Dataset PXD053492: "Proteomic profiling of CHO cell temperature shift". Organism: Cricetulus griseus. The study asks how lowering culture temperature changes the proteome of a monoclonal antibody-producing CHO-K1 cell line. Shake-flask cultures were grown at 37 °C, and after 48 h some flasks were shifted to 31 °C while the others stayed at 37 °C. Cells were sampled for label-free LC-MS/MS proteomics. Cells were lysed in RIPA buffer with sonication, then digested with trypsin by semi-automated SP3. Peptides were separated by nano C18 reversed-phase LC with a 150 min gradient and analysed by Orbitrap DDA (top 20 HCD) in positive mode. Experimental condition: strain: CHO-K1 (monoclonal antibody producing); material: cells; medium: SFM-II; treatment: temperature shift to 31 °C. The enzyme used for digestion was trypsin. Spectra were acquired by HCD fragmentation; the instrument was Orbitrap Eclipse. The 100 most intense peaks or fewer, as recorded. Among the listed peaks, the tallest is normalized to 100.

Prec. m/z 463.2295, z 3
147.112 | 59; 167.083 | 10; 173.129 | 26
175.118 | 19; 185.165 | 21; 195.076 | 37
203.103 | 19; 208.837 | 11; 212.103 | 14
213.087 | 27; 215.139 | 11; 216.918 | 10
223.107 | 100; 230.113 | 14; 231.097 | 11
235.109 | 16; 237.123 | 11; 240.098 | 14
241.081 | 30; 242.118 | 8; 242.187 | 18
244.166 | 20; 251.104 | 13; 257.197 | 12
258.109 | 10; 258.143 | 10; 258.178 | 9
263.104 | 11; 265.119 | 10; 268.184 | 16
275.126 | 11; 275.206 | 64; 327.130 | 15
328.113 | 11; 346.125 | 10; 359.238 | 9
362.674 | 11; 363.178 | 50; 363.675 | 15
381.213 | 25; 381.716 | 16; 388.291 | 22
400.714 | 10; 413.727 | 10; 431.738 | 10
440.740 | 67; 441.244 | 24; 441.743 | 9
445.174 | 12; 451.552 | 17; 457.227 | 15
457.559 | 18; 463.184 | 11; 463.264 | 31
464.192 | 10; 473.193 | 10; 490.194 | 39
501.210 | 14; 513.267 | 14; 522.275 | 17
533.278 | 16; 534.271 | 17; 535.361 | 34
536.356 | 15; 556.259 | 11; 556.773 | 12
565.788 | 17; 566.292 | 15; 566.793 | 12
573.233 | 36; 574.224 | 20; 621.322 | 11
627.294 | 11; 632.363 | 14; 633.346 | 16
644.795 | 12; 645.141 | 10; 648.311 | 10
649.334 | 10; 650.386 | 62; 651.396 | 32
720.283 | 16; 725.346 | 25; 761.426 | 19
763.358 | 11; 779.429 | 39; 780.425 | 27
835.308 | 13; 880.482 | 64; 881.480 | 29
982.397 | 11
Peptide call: QESYTEDFIKK
Certainty: firm
Modifications: none; Precursor mass error: -0.0 ppm; Share of listed intensity explained: 60%; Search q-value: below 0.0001; Taxon: Cricetulus griseus; Neutral mass: 1386.667 Da
Ions assigned: 147.112 [y1], 203.103 [internal TE-CO], 213.087 [internal TE-H2O], 223.107 [internal SY-CO], 230.113 [a2], 231.097 [internal TE], 235.109 [internal DF-CO], 237.123 [internal YT-CO], 240.098 [b2-H2O], 241.081 [b2-NH3], 242.187 [internal IK], 251.104 [internal SY], 257.197 [y2-H2O], 258.109 [b2], 258.178 [y2-NH3], 263.104 [internal DF], 265.119 [internal YT], 268.184 [y4++], 275.206 [y2], 327.130 [b3-H2O], 328.113 [b3-NH3], 346.125 [internal TED], 381.213 [y6-H2O++], 381.716 [y6-H2O++ isotope], 388.291 [y3], 431.738 [y7-H2O++], 440.740 [y7++], 441.244 [y7++ isotope], 441.743 [y7++ 2nd isotope], 457.227 [prec-H2O+++], 457.559 [prec-NH3+++], 490.194 [b4-H2O], 513.267 [y8-H2O++], 522.275 [y8++], 535.361 [y4], 565.788 [y9++], 566.292 [y9++ isotope], 566.793 [y9++ 2nd isotope], 650.386 [y5], 720.283 [b6-H2O], 761.426 [y6-H2O], 779.429 [y6], 835.308 [b7-H2O], 880.482 [y7], 881.480 [y7 isotope], 982.397 [b8-H2O]